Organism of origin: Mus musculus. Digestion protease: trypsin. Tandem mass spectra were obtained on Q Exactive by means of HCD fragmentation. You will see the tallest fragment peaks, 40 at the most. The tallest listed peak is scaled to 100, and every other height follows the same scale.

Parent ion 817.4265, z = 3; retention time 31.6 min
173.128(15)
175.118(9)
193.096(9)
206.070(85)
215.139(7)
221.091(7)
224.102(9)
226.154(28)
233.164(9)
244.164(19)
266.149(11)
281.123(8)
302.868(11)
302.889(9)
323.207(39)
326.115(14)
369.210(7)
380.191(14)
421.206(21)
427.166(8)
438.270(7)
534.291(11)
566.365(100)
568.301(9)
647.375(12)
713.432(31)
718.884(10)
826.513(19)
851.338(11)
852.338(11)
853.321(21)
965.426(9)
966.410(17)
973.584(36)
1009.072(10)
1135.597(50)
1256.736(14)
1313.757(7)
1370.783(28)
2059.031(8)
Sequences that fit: {"PGSSC[+57.0215]PPGNILGGPSVFIFPPKPK": "90%"}
Mods: carbamidomethylation on C5 | Formula: C114H176N28O30S | Monoisotopic mass: 2449.2828 Da | Error: -10.2 ppm | Backbone bonds with an ion: 8 of 23 | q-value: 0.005 | Observed mass: 2449.258 Da | Stretches of unproven order: P1-L11, P14-V16, P20-K22, P23-K24
Marked peaks: 224.102: b3-H2O | 226.154: y2-H2O | 244.164: y2 | 323.207: int PPK | 566.365: y5 | 713.432: y6 | 826.513: y7 | 973.584: y8 | 1256.736: y11 | 1313.757: y12 | 1370.783: y13